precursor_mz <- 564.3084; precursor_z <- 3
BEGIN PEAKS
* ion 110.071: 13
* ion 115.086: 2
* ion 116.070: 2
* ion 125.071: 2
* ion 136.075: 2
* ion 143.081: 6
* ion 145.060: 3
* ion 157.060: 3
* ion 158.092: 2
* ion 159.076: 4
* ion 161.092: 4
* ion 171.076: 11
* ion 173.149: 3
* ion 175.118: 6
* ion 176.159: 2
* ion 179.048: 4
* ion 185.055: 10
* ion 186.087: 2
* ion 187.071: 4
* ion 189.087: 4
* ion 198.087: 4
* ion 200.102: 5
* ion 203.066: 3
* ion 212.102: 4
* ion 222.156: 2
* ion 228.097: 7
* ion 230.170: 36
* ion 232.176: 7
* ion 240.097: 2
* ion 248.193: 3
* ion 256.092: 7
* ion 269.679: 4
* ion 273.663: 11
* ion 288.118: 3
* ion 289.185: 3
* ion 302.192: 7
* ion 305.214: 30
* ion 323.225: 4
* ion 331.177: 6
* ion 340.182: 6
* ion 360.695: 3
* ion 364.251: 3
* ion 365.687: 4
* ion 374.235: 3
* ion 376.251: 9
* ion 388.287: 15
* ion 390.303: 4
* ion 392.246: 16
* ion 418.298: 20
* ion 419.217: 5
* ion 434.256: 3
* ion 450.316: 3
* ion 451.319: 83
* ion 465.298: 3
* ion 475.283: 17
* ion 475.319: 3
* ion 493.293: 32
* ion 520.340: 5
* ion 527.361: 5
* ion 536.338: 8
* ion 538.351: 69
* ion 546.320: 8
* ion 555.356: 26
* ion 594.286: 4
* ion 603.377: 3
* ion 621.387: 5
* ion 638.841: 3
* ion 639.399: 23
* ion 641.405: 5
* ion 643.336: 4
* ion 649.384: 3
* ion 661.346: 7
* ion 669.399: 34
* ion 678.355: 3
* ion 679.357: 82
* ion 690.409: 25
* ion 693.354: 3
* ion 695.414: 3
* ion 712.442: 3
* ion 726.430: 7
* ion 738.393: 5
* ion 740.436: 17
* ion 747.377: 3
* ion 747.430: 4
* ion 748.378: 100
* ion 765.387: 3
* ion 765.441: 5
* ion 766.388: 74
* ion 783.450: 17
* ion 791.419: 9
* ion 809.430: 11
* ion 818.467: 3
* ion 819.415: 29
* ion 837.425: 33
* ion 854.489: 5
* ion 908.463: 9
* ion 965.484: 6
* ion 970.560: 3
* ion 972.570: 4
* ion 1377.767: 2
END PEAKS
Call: (+304.21)-STADSAAGSTSK(+304.21)
Assignment confidence: 99%
Other candidates: none
Monoisotopic mass: 1689.9030 Da | Bonds covered: 10 of 11 | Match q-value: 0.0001 | Protein match: Girdin (Ccdc88a, Q5SNZ0) | Location: 481-492 | Taxon: Mus musculus | Neutral mass: 1689.903 Da | Residues the ladder does not order: A3-D4
Fragment ions:
748.378  b_5-18
451.319  y_1
679.357  b_4
766.388  b_5
538.351  y_2
837.425  b_6
493.293  b_2
305.214  cleaved tag
819.415  b_6-18
639.399  y_3
475.283  b_2-18
783.450  y_5
392.246  b_1
171.076  internal ST-18
809.430  a_6
185.055  internal DS-18
908.463  b_7
536.338  a_3
546.320  b_3-18
726.430  y_4
661.346  b_4-18
143.081  internal AA
965.484  b_8
520.340  y_2-18
200.102  internal AAG
765.441  y_5-18
621.387  y_3-18
738.393  a_5
854.489  y_6
161.092  internal ST-28
269.679  y_2^2+
189.087  internal ST
187.071  internal AD
159.076  internal SA
465.298  a_2
145.060  internal GS
288.118  internal TAD
364.251  a_1
203.066  internal DS
115.086  internal AA-28

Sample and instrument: Species: Mus musculus. The sample: material: chondrocytes; extract: total protein (unenriched); fraction: 11. For digestion, trypsin was used. Spectrometer: Orbitrap Fusion Lumos.